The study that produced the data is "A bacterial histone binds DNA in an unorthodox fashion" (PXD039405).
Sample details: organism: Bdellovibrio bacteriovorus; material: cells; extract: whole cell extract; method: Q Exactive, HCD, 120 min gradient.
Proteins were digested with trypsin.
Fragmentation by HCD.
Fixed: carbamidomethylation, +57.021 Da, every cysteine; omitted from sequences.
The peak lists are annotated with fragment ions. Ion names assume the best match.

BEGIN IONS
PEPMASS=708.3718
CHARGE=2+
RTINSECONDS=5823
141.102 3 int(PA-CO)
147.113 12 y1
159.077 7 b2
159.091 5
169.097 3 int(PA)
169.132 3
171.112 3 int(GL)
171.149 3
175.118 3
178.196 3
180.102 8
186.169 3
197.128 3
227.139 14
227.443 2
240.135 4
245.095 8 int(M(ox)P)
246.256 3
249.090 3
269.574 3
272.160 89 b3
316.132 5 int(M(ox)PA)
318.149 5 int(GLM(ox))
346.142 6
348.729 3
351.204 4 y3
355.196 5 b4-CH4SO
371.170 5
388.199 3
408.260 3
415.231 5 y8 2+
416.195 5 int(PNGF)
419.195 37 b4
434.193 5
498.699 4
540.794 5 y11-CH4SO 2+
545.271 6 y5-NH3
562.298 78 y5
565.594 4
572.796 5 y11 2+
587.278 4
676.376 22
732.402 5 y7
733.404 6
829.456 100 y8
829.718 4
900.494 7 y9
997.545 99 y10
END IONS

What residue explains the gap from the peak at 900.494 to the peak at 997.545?
The step is 97.051; proline (P) has residue mass 97.053 and matches it.

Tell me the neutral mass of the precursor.
1414.729 Da, found by subtracting 1.00728 from the m/z and multiplying the difference by 2.

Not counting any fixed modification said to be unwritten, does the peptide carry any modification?
Yes, the following: oxidation on M4.

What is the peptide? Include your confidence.
* TGLM(ox)PAPGLPNGFK (prob. 99%)

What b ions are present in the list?
b2, b3 and b4.

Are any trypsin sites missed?
Count: 0.